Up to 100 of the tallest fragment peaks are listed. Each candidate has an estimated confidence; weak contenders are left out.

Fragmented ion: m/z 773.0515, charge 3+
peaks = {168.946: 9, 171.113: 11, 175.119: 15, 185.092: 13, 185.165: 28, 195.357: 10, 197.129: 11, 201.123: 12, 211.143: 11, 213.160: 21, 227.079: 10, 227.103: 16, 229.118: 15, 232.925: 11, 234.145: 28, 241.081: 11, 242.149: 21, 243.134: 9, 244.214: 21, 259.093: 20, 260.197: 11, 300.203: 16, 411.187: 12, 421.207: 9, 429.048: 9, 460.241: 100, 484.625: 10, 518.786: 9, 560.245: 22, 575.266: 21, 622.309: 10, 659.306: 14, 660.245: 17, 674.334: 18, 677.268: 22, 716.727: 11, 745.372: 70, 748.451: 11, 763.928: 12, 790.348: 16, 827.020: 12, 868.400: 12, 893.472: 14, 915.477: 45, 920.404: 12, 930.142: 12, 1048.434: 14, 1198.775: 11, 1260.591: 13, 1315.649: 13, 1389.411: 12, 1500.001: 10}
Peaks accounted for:
y4	460.24
y7	745.37
y9	915.48
a2	185.17
y2	234.15
internal PSFC[+57.0215]NA	677.27
y5	575.27
internal AGI	242.15
b2	213.16
y6	674.33
b11	1260.59
y13	1315.65
Candidate peptides:
1. VLPSFC[+57.0215]NALEEAAGIAVDPESK (confidence 90%)
Molecular formula: C101H161N25O35S; Monoisotopic mass: 2316.1308 Da; Mass error: +0.8 ppm; Bonds covered: 9 of 21; Source protein: TLDc domain-containing protein (EHI_161020, C4M2R9); Position in protein: 16-37; Organism: Entamoeba histolytica; Neutral mass: 2316.133 Da; Residues whose order the peaks leave open: V1-L2, P3-L9, G14-I15, P19-E20, S21-K22

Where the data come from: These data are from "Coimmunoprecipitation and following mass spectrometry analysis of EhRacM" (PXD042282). The origin of the sample is Entamoeba histolytica HM-1:IMSS. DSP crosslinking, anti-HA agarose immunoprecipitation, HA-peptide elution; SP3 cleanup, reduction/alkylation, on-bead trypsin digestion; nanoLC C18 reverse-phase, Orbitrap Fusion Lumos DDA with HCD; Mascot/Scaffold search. Sample details: strain: HM-1:IMSS; material: trophozoites; genotype: HA-EhRacM overexpression; treatment: DSP crosslinking; medium: BIS medium; extract: anti-HA co-immunoprecipitation eluate. Proteolysis was carried out with trypsin. The data come from Orbitrap Fusion Lumos.